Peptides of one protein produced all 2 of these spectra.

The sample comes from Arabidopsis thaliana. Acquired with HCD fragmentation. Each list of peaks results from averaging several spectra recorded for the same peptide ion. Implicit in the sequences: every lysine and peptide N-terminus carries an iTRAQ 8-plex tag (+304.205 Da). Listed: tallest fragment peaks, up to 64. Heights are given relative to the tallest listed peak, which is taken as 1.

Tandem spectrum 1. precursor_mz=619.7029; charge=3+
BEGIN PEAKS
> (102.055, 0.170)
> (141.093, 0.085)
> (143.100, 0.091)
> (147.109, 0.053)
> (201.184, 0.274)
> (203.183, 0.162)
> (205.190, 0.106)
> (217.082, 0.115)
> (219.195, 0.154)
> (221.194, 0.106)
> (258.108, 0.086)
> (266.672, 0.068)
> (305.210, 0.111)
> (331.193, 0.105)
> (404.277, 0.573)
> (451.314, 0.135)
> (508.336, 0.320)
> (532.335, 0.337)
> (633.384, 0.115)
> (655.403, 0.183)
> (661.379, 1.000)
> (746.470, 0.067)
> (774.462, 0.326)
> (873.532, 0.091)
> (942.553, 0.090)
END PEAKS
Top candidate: VQEIVSEIFGK [99%]
Annotated peaks:
102.055,imm. E
217.082,int. SE
258.108,int. QE
305.210,intact tag
404.277,b1
451.314,y1
508.336,y2
532.335,b2
633.384,a3
655.403,y3
661.379,b3
746.470,a4
774.462,b4
873.532,b5
942.553,b6-H2O

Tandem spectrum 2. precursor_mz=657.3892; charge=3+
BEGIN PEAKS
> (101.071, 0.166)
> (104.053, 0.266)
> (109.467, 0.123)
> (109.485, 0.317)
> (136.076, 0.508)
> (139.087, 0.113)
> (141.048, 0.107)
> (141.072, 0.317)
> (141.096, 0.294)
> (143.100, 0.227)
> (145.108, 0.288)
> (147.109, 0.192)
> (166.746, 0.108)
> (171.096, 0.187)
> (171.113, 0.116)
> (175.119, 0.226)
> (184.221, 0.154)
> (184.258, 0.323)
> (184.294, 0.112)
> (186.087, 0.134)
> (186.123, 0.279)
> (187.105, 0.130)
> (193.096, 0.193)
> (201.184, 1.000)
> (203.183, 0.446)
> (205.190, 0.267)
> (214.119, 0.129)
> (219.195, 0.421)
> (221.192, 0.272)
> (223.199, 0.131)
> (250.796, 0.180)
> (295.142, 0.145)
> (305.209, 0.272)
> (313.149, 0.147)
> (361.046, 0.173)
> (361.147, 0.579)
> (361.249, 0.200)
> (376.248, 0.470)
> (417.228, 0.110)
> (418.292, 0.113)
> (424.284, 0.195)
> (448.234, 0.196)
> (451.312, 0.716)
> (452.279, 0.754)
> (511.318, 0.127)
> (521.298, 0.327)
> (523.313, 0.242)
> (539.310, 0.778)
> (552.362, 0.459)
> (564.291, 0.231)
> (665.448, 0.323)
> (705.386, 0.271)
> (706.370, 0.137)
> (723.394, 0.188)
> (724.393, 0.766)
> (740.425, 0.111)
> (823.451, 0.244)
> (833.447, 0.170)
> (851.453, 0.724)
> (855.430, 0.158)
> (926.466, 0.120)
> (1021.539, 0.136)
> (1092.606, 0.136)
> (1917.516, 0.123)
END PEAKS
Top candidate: FSPSQIGANVLTK [99%]
Annotated peaks:
101.071,imm. Q
295.142,int. PSQ-H2O
305.209,intact tag
313.149,int. PSQ
424.284,a1
451.312,y1
452.279,b1
511.318,a2
521.298,b2-H2O
539.310,b2
552.362,y2
665.448,y3
705.386,b4-H2O
723.394,b4
823.451,a5
833.447,b5-H2O
851.453,b5

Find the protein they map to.
Heat shock 70 kDa protein 9, mitochondrial (HSP70-9, Q8GUM2).

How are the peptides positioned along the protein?
FSPSQIGANVLTK (160-172), VQEIVSEIFGK (393-403).

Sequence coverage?
The peptides cover 24 of the 682 residues, i.e. 4%.